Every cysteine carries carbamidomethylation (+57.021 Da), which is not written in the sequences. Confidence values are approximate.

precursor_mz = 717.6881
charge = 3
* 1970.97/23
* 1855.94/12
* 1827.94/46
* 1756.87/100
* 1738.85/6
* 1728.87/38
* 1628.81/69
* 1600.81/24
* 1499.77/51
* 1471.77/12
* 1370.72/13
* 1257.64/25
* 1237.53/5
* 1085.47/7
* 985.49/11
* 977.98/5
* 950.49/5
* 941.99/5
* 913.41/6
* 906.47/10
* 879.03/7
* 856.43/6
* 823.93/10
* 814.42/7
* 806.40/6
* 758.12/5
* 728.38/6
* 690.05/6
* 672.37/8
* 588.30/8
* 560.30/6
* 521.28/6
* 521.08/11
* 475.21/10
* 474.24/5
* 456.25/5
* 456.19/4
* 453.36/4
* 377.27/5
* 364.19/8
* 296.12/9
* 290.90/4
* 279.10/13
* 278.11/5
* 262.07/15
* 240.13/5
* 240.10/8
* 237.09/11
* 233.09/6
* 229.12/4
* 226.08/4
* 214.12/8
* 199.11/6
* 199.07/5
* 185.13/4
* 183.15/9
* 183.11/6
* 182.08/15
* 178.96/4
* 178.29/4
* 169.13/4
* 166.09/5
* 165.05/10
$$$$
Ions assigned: 182.08 (y1), 296.12 (y2), 475.21 (b4), 588.30 (b5), 521.28 (b9 2+), 1257.64 (b11), 1370.72 (b12), 1499.77 (b13), 1628.81 (b14), 1756.87 (b15), 1855.94 (b16), 985.49 (b17 2+), 278.11 (y2-H2O), 279.10 (y2-NH3), 806.40 (b14-NH3 2+), 1738.85 (b15-H2O), 560.30 (a5), 1471.77 (a13), 1600.81 (a14), 1728.87 (a15), 1827.94 (a16), 214.12 (int. VN)
Match: RASCIPSLRSELEEQVNY 99%
Mods: only the fixed ones
Formula: C90H147N27O32S
Calculated monoisotopic mass: 2150.0426 Da
Precursor mass error: -0.1 ppm
Share of listed intensity explained: 64%
Cleavages seen: 10 of 17
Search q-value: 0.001
Protein: Carboxylic ester hydrolase (cest-17, Q21266)
Position in protein: 83-100

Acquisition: This one is from Caenorhabditis elegans. Digestion enzyme: chymotrypsin.